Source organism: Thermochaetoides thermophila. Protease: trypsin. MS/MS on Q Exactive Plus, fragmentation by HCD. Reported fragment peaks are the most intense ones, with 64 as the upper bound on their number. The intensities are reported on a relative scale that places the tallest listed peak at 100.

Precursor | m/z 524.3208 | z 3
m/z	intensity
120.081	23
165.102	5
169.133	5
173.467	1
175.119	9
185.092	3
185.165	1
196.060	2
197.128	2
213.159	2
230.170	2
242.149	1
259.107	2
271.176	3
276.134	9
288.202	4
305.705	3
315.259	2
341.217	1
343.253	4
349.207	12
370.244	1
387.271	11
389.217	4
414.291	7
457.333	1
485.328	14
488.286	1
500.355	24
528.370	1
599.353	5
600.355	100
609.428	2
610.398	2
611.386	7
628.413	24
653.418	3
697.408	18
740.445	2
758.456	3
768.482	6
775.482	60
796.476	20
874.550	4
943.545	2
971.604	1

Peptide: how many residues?
12 residues in total.

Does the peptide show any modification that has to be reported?
Yes, as follows: a TMT 6/10/11-plex tag on the N-terminus.

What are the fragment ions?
[(175.119, "y1 +R"), (288.202, "y2 +L"), (387.271, "y3 +V"), (500.355, "y4 +L"), (628.413, "y5 +Q"), (775.482, "y6 +F"), (874.550, "y7 +V"), (971.604, "y8 +P"), (343.253, "b1 +(+229.16)-I"), (414.291, "b2 +A"), (485.328, "b3 +A"), (600.355, "b4 +D"), (697.408, "b5 +P"), (796.476, "b6 +V"), (943.545, "b7 +F"), (271.176, "y2-NH3"), (370.244, "y3-NH3"), (611.386, "y5-NH3"), (758.456, "y6-NH3"), (315.259, "a1"), (457.333, "a3"), (768.482, "a6"), (169.133, "internal PV-CO"), (185.165, "internal LV-CO"), (197.128, "internal PV"), (213.159, "internal LV"), (242.149, "internal QL"), (276.134, "internal FQ"), (341.217, "internal QLV"), (389.217, "internal FQL"), (488.286, "internal VFQL"), (120.081, "imm F"), (230.170, "cleaved tag")]

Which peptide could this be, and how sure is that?
1. (+229.16)-IAADPVFQLVLR 99%

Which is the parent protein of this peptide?
Citrate synthase (CTHT_0010810, G0S0Q0, Chaetomium thermophilum), residues 377 to 388.

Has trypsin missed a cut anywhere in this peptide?
Zero missed sites.